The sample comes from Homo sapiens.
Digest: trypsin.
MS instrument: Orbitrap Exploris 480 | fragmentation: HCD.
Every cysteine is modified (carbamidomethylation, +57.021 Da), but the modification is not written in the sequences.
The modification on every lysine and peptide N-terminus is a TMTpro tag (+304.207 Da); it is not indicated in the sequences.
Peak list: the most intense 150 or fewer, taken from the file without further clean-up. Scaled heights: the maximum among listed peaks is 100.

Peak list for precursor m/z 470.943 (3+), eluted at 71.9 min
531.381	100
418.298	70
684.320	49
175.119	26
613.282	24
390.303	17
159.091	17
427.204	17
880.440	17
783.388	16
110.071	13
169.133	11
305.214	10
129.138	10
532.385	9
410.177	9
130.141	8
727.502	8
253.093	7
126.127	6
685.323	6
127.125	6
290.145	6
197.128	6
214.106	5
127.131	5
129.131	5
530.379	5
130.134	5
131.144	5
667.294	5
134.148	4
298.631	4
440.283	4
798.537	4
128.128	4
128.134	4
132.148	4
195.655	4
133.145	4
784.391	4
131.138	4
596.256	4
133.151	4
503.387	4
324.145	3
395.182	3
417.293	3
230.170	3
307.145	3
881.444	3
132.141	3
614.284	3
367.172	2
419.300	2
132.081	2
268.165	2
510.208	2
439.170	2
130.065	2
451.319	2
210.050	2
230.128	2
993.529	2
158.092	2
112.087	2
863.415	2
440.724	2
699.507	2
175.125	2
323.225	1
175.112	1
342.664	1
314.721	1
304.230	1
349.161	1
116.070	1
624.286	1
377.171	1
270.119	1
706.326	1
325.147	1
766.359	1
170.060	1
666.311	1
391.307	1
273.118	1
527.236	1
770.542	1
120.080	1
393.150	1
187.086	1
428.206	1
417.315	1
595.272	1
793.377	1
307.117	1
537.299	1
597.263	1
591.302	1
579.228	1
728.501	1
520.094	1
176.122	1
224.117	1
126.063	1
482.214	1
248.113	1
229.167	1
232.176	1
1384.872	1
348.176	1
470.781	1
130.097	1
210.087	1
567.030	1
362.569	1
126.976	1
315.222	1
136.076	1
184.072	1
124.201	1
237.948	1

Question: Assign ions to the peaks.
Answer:
110.071: imm H
112.087: imm R-NH3
126.127: reporter
127.125: reporter
127.131: reporter
128.128: reporter
128.134: reporter
129.131: reporter
129.138: reporter
130.134: reporter
130.141: reporter
131.138: reporter
131.144: reporter
132.141: reporter
132.148: reporter
133.145: reporter
133.151: reporter
134.148: reporter
158.092: y1-NH3
159.091: imm W
169.133: int(PV-CO)
175.119: y1
176.122: y1 M+1
197.128: int(PV)
214.106: y3^2
253.093: int(HN(deam))
268.165: int(PVA)
273.118: y2-NH3
290.145: y2
298.631: y4-NH3^2
305.214: tag ion
307.145: y4^2
324.145: int(WH)
325.147: int(WH) M+1
342.664: y5^2
390.303: a1
391.307: a1 M+1
395.182: int(AWH)
410.177: y3-NH3
418.298: b1
419.300: b1 M+1
427.204: y3
428.206: y3 M+1
439.170: int(WHN(deam))
440.724: y7^2
503.387: a2
510.208: int(AWHN(deam))
531.381: b2
532.385: b2 M+1
591.302: int(PVAWH)
595.272: y4-H2O
596.256: y4-NH3
597.263: y4-NH3 M+1
613.282: y4
614.284: y4 M+1
667.294: y5-NH3
684.320: y5
685.323: y5 M+1
699.507: a4
706.326: int(PVAWHN(deam))
727.502: b4
728.501: b4 M+1
766.359: y6-NH3
770.542: a5
783.388: y6
784.391: y6 M+1
798.537: b5
863.415: y7-NH3
880.440: y7
881.444: y7 M+1
993.529: y8

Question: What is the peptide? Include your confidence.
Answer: {"ILPVAWHN(deam)R": "99%"}

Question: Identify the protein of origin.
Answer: Lactadherin (MFGE8, Q08431), residues 369 to 377.

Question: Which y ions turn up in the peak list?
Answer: y1, y2, y3, y4, y5, y6, y7 and y8.

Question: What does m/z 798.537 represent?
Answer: The ion b5 accounts for m/z 798.537: the first 5 residues (ILPVA), charge 1+.

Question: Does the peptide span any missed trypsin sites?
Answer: None were missed.